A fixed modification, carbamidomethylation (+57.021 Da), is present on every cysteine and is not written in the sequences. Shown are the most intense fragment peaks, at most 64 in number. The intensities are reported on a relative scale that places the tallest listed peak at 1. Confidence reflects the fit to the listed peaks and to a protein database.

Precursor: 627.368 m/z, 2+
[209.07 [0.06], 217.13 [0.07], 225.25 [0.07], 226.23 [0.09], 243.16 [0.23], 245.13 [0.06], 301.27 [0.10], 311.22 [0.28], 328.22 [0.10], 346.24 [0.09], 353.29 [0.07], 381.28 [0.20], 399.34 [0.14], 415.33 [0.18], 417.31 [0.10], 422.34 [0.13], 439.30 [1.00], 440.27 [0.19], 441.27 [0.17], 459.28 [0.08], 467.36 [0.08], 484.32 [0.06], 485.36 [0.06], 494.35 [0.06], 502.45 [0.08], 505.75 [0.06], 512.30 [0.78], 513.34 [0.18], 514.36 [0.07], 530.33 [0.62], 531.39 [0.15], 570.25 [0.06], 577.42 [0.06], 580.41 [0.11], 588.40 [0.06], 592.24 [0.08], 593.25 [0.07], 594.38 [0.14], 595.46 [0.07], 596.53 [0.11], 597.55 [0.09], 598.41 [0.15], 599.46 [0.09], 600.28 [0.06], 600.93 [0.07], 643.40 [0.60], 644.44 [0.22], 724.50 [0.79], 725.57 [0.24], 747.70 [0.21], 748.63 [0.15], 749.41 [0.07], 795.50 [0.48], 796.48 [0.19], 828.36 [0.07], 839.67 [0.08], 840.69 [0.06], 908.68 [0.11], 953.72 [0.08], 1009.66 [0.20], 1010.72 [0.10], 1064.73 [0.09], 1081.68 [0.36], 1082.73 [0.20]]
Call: MITLAIPVNKPG 99%
Mods: none
Formula: C57H100N14O15S
Calculated mass: 1252.7213 Da
Backbone bonds with an ion: 9 of 11
Measured neutral mass: 1252.721 Da
Fragment matches: y3 at 301.27 | y4 at 415.33 | y5 at 514.36 | y7 at 724.50 | y8 at 795.50 | y9 at 908.68 | y10 at 1009.66 | b2 at 245.13 | b3 at 346.24 | b4 at 459.28 | b5 at 530.33 | b6 at 643.40 | b8 at 839.67 | b9 at 953.72 | b10 at 1081.68 | y6-NH3 at 594.38 | b3-H2O at 328.22 | b5-H2O at 512.30 | b10-NH3 at 1064.73 | a2 at 217.13 | b5-H2O iso1 at 513.34 | b5 iso1 at 531.39 | y6-NH3 iso1 at 595.46 | b6 iso1 at 644.44 | y7 iso1 at 725.57 | y8 iso1 at 796.48 | y10 iso1 at 1010.72 | b10 iso1 at 1082.73

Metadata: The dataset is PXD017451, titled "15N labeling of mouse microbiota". Sample conditions: organism: Mus musculus gut microbiota; material: stool; treatment: 15N-labelled diet; mixture: labelled sample plus unlabelled day 0 reference. Proteins were subjected to digestion with trypsin. The fragmentation method was CID, and the measurements were made on LTQ Orbitrap Elite. Fragment tolerance: 0.5 m/z.